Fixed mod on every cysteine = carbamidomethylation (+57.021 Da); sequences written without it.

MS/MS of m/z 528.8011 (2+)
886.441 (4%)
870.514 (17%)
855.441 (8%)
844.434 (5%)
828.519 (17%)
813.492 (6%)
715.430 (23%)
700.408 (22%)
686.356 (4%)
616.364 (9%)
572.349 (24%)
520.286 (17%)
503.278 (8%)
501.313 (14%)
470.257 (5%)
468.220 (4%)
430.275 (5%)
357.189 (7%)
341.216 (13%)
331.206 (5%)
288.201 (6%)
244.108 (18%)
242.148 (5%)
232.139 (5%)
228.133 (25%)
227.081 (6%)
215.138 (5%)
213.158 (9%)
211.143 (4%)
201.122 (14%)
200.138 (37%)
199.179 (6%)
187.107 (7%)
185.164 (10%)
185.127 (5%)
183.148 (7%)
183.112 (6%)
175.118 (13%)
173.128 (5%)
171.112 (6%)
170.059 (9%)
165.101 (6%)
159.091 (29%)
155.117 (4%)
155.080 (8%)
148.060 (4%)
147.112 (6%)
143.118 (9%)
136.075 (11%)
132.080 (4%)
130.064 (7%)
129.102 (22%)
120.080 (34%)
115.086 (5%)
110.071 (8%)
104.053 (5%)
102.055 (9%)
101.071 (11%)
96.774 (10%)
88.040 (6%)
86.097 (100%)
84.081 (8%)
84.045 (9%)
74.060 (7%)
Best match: WGLQAAVVGR
P(correct): 99%
Molecular formula: C48H77N15O12 | Precursor error: +0.0 ppm | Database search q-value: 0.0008 | Measured neutral mass: 1055.588 Da | Stretches of unproven order: none
Fragment annotation: immonium Q-NH3 = 84.045, immonium L/I = 86.097, immonium Q = 101.071, immonium W = 159.091, y1 = 175.118, y2 = 232.139, int AAV = 242.148, b2 = 244.108, y3 = 331.206, int AAVV = 341.216, b3 = 357.189, y4 = 430.275, b4-NH3 = 468.220, y5 = 501.313, parent-NH3^2+ = 520.286, y6 = 572.349, y7 = 700.408, y8 = 813.492, y9 = 870.514

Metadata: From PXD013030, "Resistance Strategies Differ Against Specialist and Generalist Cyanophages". Sample details: organism: Synechococcus; treatment: cyanophage infection. Proteolysis was carried out with trypsin. Precursors were fragmented using HCD; instrument: Q Exactive.